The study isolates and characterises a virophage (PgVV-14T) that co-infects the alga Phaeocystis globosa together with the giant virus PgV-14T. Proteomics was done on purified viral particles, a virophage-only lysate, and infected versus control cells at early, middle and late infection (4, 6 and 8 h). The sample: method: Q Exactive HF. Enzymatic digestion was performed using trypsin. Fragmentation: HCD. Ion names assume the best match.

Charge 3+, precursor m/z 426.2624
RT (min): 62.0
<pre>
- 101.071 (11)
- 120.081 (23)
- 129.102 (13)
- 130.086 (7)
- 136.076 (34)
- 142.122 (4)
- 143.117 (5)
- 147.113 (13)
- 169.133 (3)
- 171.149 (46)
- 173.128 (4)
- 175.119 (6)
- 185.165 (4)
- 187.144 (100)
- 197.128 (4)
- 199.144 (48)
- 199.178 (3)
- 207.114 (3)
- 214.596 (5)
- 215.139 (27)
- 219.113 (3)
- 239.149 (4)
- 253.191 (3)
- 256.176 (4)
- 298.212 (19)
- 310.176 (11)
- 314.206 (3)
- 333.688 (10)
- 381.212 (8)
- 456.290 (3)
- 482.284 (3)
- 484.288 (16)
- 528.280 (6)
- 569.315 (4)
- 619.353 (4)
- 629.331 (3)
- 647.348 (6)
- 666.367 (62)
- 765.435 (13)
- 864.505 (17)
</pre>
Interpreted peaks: y(1) 175.12; y(4) 482.28; y(5) 569.32; y(6) 666.37; y(6) 2+ 333.69; y(7) 765.44; y(8) 864.51; b(2) 215.14; b(3) 314.21; b(2)-H2O 197.13; a(2) 187.14; int VV-CO 171.15; int VV 199.14; int VVV 298.21
Ranking: {"TIVVVVPSHGIR": "high"}
Mods: none | Monoisotopic mass: 1275.7663 Da | Precursor mass error: -0.7 ppm | Explained intensity: 64% | Source protein: Tryptophan synthase beta chain-like PALP domain-containing protein (PANT1444_LOCUS11588, A0A7S0EPT2)